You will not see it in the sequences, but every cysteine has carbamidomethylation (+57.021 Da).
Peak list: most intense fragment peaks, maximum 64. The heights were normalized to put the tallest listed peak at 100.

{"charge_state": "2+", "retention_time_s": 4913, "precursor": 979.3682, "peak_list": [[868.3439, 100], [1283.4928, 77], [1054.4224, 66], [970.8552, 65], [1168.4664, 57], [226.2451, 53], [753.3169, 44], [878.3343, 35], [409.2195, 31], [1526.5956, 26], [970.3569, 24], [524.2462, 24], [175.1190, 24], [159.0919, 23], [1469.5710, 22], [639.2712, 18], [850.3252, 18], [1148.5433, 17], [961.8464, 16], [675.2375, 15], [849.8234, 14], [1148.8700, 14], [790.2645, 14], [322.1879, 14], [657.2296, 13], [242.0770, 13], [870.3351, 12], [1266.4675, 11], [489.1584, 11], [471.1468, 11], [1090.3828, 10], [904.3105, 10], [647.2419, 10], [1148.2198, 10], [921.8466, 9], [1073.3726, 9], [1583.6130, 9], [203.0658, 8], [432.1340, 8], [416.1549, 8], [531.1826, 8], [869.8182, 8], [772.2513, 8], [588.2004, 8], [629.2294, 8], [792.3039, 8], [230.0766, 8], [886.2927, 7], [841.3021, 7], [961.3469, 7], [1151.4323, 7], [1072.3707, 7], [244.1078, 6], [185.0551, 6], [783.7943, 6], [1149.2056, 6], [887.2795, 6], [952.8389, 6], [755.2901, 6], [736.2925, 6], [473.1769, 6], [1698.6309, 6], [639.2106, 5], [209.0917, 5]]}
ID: DSGN(deam)GGWDNWDNDDSFR, probability 0.99
Elemental formula: C81H104N24O34
Theoretical neutral mass: 1956.7147 Da
Error: +3.7 ppm
Intensity explained: 85%
Bond coverage: 16 of 16
Neutral mass: 1956.722 Da
Residues whose order the peaks leave open: none
Explained peaks: 868.3439 y7, 1283.4928 y10, 1054.4224 y8, 970.8552 parent-NH3^2+, 1168.4664 y9, 753.3169 y6, 878.3343 y15^2+, 409.2195 y3, 1526.5956 y12, 970.3569 parent-H2O^2+, 524.2462 y4, 175.1190 y1, 159.0919 W immonium, 1469.5710 y11, 639.2712 y5, 850.3252 y7-H2O, 675.2375 b7, 849.8234 y14^2+, 790.2645 b8, 322.1879 y2, 657.2296 b7-H2O, 242.0770 b3-H2O, 1266.4675 y10-NH3, 489.1584 b6, 471.1468 b6-H2O, 1090.3828 b10, 904.3105 b9, 647.2419 a7, 921.8466 y16^2+, 1073.3726 b10-H2O isotope, 1583.6130 y13, 203.0658 b2, 432.1340 b5, 416.1549 internal WDN, 531.1826 internal DNWD, 869.8182 y15-NH3^2+, 772.2513 b8-H2O, 792.3039 y13^2+, 230.0766 internal DN, 886.2927 b9-H2O, 1151.4323 y9-NH3, 1072.3707 b10-H2O, 244.1078 internal GW, 185.0551 b2-H2O, 783.7943 y13-NH3^2+, 887.2795 b9-NH3, 755.2901 y12-NH3^2+, 736.2925 y6-NH3, 473.1769 internal GWDN, 1698.6309 y14

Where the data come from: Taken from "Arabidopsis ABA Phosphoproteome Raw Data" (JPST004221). Organism(s): Arabidopsis thaliana. The sample: strain: Col-0; genotype: wild type; material: root; treatment: abscisic acid (ABA); dose: 50 µM; time: 0 min; extract: phosphopeptide enrichment (HAMMOC). The protease used was trypsin. For these measurements the instrument was Q Exactive and fragmentation was done by HCD.